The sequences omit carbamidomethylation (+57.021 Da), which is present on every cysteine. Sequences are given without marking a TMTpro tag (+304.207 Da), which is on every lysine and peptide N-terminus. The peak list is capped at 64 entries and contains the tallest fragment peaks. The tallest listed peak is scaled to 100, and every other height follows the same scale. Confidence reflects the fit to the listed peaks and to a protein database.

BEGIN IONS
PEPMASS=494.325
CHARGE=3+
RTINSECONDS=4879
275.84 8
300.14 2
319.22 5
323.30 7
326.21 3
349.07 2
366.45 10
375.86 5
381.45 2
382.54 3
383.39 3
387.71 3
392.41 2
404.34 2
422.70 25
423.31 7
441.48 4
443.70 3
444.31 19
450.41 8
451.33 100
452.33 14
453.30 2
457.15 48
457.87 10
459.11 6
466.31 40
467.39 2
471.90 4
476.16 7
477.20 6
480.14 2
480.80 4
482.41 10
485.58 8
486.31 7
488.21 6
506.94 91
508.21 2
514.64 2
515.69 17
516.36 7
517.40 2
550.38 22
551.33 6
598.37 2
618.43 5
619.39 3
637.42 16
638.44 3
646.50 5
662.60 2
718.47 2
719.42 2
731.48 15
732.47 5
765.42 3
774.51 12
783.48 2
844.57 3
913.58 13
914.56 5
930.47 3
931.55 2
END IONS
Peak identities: b4 2+ (366.45), y4 2+ (375.86), b5 2+ (422.70), y1 (451.33), y1 13C (452.33), b6-H2O 2+ (457.15), b6 2+ (466.31), b7-H2O 2+ (506.94), b7 2+ (515.69), y2 (550.38), y2 13C (551.33), b3 (618.43), y3 (637.42), y3 13C (638.44), b4 (731.48), b4 13C (732.47), b5 (844.57), b6-H2O (913.58), b6-H2O 13C (914.56)
Possible sequences:
  LEALLSVK, probability 0.99
Elemental formula: C56[13C]14H123N11[15N]4O18; Share of listed intensity explained: 68%; Protein: Nesprin-1 (SYNE1, Q8NF91)

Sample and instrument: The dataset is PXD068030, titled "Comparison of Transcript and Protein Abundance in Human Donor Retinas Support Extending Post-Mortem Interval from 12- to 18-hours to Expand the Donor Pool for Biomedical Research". In terms of species, the sample is from Homo sapiens. Sample details: material: retina (macular punch inferior to fovea); mixed in multiplex: post-mortem interval 12 h and 18 h, 7 donors; fraction: high pH fraction 34% acetonitrile. Digestion was done with trypsin. Fragment spectra were generated by CID and measured on Orbitrap Eclipse. MS2 resolution: low (0.5 m/z tolerance).